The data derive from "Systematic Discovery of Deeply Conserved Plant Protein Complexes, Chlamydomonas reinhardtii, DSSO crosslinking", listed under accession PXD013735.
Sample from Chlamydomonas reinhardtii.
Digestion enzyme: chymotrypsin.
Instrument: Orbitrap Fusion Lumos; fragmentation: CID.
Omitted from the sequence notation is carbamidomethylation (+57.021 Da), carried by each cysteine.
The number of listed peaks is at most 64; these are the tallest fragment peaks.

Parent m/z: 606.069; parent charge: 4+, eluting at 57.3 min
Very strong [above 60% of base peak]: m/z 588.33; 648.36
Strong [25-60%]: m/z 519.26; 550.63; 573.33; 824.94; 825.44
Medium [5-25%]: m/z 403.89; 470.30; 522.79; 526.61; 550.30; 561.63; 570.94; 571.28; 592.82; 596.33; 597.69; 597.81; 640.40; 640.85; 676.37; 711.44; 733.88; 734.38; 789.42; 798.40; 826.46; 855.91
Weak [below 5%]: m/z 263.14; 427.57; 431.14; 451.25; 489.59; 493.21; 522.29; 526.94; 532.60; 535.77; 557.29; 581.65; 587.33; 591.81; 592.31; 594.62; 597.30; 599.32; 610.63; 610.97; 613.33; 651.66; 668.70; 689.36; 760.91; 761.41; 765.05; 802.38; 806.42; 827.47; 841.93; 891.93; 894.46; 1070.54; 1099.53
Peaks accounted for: [(403.89, "y10^3"), (640.85, "y11^2"), (427.57, "y11^3"), (676.37, "y12^2"), (451.25, "y12^3"), (733.88, "y13^2"), (489.59, "y13^3"), (798.40, "y14^2"), (532.60, "y14^3"), (855.91, "y15^2"), (570.94, "y15^3"), (594.62, "y16^3"), (765.05, "y21^3"), (470.30, "b4"), (640.40, "b6"), (711.44, "b7"), (826.46, "b8"), (1070.54, "b10"), (535.77, "b10^2"), (894.46, "b17^2"), (596.33, "y10-18^2"), (431.14, "ADED internal"), (571.28, "y15^3 iso1"), (734.38, "y13^2 iso1")]
Top hit: KDILGLADEDAAPVHIEVGRRM[+15.9949]
Confidence: 90%
Molecular formula: C103H173N31O34S
Monoisotopic mass: 2420.2482 Da
Matched intensity: 27%
Source protein: Uncharacterized protein (CHLRE_10g452450v5, A0A2K3DB95)
Taxon: Chlamydomonas reinhardtii
Precursor neutral mass: 2420.247 Da
Peptide ends: one end was not made by the enzyme
Stretches of unproven order: D2-L4, G5-L6, P13-E17, V18-M22